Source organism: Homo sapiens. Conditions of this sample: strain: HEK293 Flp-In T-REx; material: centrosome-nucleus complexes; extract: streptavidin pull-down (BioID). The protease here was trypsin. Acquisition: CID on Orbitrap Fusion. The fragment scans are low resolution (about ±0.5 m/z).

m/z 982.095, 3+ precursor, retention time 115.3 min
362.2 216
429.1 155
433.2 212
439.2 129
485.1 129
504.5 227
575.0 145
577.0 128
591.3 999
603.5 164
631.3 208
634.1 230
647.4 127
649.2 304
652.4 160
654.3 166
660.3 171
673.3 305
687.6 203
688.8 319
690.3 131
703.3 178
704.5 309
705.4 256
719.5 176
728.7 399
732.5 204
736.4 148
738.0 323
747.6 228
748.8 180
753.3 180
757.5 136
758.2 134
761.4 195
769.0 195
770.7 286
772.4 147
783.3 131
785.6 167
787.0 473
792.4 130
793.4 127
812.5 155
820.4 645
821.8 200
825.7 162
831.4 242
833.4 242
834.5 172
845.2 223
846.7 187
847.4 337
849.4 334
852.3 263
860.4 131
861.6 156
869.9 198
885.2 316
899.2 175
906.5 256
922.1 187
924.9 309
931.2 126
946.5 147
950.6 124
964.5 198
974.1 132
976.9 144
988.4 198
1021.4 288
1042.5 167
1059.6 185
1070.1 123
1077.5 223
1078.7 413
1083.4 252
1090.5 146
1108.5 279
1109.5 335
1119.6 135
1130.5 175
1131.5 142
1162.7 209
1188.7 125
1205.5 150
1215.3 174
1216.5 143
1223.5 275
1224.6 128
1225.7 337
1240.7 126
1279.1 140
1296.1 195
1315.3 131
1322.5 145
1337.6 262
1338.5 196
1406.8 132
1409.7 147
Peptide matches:
1. SADDLM(+15.99)SIDLAEQMANDSDDSISAATNK - high
Explained intensity: 28%
Protein's organism: Homo sapiens
Neutral mass: 2943.263 Da
Specificity: one end was not made by the enzyme
Assignments:
- y3, 362.2
- y4, 433.2
- y6, 591.3
- y7, 704.5
- y9, 906.5
- y10, 1021.4
- y11, 1108.5
- y12, 1223.5
- y13, 1337.6
- y24 2+, 1279.1
- b6, 649.2
- b7, 736.4
- b8, 849.4
- b9, 964.5
- b14 2+, 769.0
- b16 2+, 861.6
- y11-H2O, 1090.5
- y12-H2O, 1205.5
- b8-H2O, 831.4
- b11-H2O, 1130.5
- b10 or b20 2+, 1077.5
- b11-H2O iso1, 1131.5
- y12 iso1, 1224.6
- y13 iso1, 1338.5